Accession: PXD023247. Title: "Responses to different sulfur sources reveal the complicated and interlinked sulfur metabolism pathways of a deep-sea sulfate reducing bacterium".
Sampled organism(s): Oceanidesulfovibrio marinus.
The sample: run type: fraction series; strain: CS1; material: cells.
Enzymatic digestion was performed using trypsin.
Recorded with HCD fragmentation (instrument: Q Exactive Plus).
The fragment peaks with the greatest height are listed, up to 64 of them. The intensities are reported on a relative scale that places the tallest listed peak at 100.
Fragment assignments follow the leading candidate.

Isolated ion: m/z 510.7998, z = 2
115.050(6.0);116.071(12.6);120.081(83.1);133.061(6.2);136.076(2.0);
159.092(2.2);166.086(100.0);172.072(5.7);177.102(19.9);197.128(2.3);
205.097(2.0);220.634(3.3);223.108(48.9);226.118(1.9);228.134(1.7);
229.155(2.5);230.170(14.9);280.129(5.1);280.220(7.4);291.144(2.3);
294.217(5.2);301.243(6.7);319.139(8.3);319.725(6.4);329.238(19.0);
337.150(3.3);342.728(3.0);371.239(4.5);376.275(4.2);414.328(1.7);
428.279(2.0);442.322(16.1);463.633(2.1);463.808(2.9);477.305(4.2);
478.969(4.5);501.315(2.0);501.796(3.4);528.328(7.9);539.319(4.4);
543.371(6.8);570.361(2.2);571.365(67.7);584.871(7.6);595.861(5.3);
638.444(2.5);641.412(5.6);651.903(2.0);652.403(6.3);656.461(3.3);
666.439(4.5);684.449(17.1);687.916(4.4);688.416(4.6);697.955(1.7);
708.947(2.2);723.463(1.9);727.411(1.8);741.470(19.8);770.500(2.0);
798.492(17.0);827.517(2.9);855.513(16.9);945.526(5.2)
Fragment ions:
166.086  y1+
223.108  y2+
280.129  y3+
337.150  y4+
329.238  b1+
442.322  b2+
571.365  b3+
684.449  b4+
741.470  b5+
798.492  b6+
855.513  b7+
205.097  y2-H2O+
319.139  y4-H2O+
666.439  b4-H2O+
723.463  b5-H2O+
301.243  a1+
414.328  a2+
543.371  a3+
770.500  a6+
827.517  a7+
501.796  precursor-H2O++
115.050  internal GG
172.072  internal GGG
228.134  internal IGG
120.081  F immonium
230.170  tag ion
First choice: (tmt)-VLEIGGGF (very high, 99%)
Modifications: a TMT 6/10/11-plex tag on the N-terminus | Intensity explained: 74% | Cleavages seen: 7 of 7 | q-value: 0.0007 | Measured neutral mass: 1019.585 Da